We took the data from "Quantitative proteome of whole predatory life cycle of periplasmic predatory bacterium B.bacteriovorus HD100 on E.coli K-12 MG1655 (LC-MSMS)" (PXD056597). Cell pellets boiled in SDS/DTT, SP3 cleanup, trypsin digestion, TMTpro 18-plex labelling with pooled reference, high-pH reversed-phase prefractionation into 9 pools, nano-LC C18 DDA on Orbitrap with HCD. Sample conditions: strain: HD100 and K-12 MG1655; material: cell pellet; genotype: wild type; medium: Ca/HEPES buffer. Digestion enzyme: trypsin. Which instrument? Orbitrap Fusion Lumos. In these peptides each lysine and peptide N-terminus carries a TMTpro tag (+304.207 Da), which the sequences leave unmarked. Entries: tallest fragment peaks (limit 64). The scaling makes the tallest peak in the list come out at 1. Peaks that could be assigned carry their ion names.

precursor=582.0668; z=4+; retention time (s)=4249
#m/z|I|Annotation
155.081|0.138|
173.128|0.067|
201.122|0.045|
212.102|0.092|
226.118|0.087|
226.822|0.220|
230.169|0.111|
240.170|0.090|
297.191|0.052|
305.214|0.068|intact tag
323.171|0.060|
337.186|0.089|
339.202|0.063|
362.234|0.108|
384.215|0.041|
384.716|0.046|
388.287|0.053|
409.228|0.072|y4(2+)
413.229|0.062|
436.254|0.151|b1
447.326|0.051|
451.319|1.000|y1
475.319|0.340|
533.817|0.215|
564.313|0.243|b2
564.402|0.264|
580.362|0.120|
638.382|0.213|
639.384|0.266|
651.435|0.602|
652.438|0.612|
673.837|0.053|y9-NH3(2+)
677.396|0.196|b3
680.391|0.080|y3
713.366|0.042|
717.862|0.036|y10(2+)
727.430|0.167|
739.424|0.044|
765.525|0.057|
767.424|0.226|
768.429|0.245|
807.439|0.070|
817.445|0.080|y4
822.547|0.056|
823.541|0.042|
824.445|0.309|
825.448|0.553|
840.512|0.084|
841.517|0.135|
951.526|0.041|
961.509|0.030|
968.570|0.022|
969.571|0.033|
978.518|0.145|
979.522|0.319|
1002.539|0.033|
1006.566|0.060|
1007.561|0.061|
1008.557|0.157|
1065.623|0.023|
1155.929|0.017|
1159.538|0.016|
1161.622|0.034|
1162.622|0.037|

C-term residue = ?
Lysine [K].

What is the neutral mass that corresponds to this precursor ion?
Mass (neutral) 2324.238 Da, computed as (m/z − 1.00728) × 4.

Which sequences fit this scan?
MQILTAQGDFVHDNK
ID confidence: 0.99
Likely co-fragmented peptide: GIYEGPGISIK/3 at m/z 581.35, with b2 475.319, y2 564.402, b3 638.382, y3 651.435, b4 767.424, b5 824.445, b7 978.518